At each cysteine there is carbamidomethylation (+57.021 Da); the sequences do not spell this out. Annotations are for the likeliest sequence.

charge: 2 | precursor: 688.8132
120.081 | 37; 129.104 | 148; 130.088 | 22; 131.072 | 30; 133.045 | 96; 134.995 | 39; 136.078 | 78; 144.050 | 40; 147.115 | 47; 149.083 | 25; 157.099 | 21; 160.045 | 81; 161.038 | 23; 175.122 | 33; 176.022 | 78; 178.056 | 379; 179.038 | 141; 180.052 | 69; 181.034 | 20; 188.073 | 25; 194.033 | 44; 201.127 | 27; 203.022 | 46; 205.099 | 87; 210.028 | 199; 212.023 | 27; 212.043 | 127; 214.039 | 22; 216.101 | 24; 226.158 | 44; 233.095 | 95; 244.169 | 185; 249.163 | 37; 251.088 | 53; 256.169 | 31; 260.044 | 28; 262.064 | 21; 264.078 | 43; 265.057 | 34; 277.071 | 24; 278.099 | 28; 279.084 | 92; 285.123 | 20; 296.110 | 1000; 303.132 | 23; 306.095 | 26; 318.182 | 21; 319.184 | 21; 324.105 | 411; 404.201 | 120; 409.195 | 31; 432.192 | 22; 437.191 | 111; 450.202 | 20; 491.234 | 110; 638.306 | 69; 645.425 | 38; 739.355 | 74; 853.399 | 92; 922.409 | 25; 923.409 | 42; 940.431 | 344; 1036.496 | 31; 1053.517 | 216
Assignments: 147.115 = y1+ +K; 244.169 = y2+ +P; 404.201 = y3+ +C; 491.234 = y4+ +S; 638.306 = y5+ +F; 739.355 = y6+ +T; 853.399 = y7+ +N; 940.431 = y8+ +S; 1053.517 = y9+ +I; 324.105 = b2+ +CY; 437.191 = b3+ +I; 129.104 = y1-H2O+; 130.088 = y1-NH3+; 226.158 = y2-H2O+; 923.409 = y8-NH3+; 1036.496 = y9-NH3+; 306.095 = b2-H2O+; 133.045 = a1+; 296.110 = a2+; 409.195 = a3+; 201.127 = int. IS; 216.101 = int. NT; 285.123 = int. SNT-H2O; 303.132 = int. SNT; 450.202 = int. SNTF; 120.081 = F immonium; 136.078 = Y immonium
Top candidate: CYISNTFSCPK [90%]
Modifications: only the fixed ones
Elemental formula: C59H89N15O19S2
Calculated monoisotopic mass: 1375.5901 Da
Mass error: +15.8 ppm
Bond coverage: 9 of 10
From protein: Glycosylphosphatidylinositol anchored molecule like 2 (Gml2, G5E8L7)
Organism: Mus musculus
Observed mass: 1375.612 Da
Residues the ladder does not order: C1-Y2

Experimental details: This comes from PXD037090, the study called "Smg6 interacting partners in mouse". The sample under study is from Mus musculus. Recorded for this sample: material: testis lysate; treatment: immunoprecipitation with anti-SMG7. The proteins had been digested by trypsin. MS/MS on LTQ Orbitrap Elite, fragmentation by HCD.